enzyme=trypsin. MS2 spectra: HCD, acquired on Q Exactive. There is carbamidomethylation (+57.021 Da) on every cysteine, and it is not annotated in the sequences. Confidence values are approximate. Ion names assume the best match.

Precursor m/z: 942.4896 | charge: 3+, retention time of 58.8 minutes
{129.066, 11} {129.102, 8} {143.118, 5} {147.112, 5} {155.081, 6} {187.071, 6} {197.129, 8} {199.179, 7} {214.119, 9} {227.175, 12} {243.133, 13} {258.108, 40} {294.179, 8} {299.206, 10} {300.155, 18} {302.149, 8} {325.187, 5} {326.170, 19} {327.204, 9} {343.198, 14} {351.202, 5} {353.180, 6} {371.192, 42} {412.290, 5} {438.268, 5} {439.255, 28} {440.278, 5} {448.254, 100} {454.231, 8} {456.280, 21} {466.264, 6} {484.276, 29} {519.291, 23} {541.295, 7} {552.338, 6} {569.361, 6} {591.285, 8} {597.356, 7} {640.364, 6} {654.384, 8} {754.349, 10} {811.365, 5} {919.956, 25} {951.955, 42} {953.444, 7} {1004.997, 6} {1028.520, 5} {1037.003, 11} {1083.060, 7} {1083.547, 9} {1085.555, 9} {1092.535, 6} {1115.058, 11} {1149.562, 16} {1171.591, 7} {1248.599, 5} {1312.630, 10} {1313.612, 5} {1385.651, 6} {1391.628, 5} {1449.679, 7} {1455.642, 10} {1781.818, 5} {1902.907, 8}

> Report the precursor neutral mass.
2824.447 Da, obtained as 3 × (m/z − 1.00728).

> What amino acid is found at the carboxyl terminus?
K, lysine.

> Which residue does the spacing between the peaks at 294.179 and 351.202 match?
They sit 57.023 apart, and that matches glycine (G) (residue mass 57.021).

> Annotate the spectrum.
mz,ion
147.11,y1
294.18,y2
351.20,y3
448.25,y4
519.29,y5
1092.54,y10
1149.56,y11
1312.63,y12
1449.68,y13
1902.91,y17
951.96,y17++
1037.00,y19++
1115.06,y21++
1171.59,y22++
129.07,b2
258.11,b3
371.19,b4
484.28,b5
597.36,b6
654.38,b7
129.10,y1-H2O
1085.56,y11-CH4SO
919.96,y17-CH4SO++
1083.06,y21-CH4SO++
353.18,b4-H2O
466.26,b5-H2O
343.20,a4
456.28,a5
569.36,a6
155.08,int GP
187.07,int GE
197.13,int PV
199.18,int LL-CO
214.12,int GVG
227.18,int LL
243.13,int EL
300.16,int GEL
302.15,int PGF
326.17,int PVE
327.20,int LGVG
439.26,int IPVE
454.23,int PVEQ
591.29,int PVEQH
754.35,int PVEQHY

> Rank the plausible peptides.
AGELLLGVGIPVEQHYGPM[+15.9949]SEIAPGFK - 99%

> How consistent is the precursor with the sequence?
From the calculated m/z, 942.4896, an error of 0.0 ppm follows.

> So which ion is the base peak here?
m/z 448.254 corresponds to y4, i.e. the last 4 residues (PGFK), charge 1+.

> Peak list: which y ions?
y1, y2, y3, y4, y5, y10, y11, y12, y13, y17, y19, y21 and y22.

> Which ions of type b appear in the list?
b2, b3, b4, b5, b6 and b7.